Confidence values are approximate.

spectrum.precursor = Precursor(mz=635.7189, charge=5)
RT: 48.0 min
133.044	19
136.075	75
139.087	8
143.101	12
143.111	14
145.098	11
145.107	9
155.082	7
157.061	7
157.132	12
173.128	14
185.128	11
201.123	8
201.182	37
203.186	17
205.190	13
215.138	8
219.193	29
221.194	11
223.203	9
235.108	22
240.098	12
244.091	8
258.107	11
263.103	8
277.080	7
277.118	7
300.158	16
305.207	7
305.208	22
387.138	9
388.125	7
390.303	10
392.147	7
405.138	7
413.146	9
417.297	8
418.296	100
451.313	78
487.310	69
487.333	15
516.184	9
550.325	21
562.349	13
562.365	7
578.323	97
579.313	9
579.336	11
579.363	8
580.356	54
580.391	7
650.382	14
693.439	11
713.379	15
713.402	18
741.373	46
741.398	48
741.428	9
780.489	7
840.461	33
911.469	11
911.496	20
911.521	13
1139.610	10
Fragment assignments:
* 451.313 = y1 +K(itraq8)
* 580.356 = y2 +E
* 693.439 = y3 +L
* 780.489 = y4 +S
* 418.296 = b1 +(itraq8)-L
* 578.323 = b2 +C(cam)
* 741.398 = b3 +Y
* 840.461 = b4 +V
* 911.496 = b5 +A
* 1139.610 = b7 +LD
* 562.349 = y2-H2O
* 390.303 = a1
* 550.325 = a2
* 713.402 = a3
* 157.132 = int. AL-CO
* 173.128 = int. SL-CO
* 185.128 = int. AL
* 201.123 = int. SL
* 235.108 = int. DF-CO
* 240.098 = int. EQ-H2O
* 258.107 = int. EQ
* 263.103 = int. DF
* 277.118 = int. FE
* 300.158 = int. ALD
* 392.147 = int. DFE
* 133.044 = C(cam) immonium
* 136.075 = Y immonium
Likeliest peptide: (itraq8)-LC(cam)YVALDFEQEM(ox)ATAASSSSLEK(itraq8) (confidence 90%)
Backbone bonds with an ion: 10 of 22

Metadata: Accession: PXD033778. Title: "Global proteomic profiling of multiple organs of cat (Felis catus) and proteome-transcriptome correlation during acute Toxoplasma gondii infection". The sample material stems from Felis catus. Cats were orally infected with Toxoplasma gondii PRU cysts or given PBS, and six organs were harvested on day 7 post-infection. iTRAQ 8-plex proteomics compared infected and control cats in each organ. Recorded for this sample: time: 7 days post-infection. The proteins underwent trypsin digestion. Data acquired on TripleTOF 5600.